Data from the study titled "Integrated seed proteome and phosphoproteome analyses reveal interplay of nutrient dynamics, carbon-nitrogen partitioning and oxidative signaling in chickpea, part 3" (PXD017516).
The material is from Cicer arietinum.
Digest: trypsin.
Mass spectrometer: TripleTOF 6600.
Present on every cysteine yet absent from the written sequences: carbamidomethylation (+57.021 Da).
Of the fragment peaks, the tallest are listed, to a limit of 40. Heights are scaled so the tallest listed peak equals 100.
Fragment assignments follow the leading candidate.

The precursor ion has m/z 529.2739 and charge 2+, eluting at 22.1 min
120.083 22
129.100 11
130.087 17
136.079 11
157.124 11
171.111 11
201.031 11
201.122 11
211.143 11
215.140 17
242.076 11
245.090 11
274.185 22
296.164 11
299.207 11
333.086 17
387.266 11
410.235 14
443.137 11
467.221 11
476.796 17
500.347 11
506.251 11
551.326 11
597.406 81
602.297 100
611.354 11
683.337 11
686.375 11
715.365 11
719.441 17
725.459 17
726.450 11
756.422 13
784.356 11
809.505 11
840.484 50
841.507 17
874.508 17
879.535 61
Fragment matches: 274.185 -> y2, 299.207 -> y5++, 333.086 -> b3, 387.266 -> y3, 443.137 -> b4-H2O, 500.347 -> y4, 597.406 -> y5, 725.459 -> y6, 784.356 -> b7, 840.484 -> y7
Top hit: GCDQPLIVR - firm
Mods: only the fixed ones
Chemical formula: C44H76N14O14S
Explained intensity: 32%
Bond coverage: 6 of 8
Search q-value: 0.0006
Observed mass: 1056.533 Da
Order taken from the database: G1-C2, V8-R9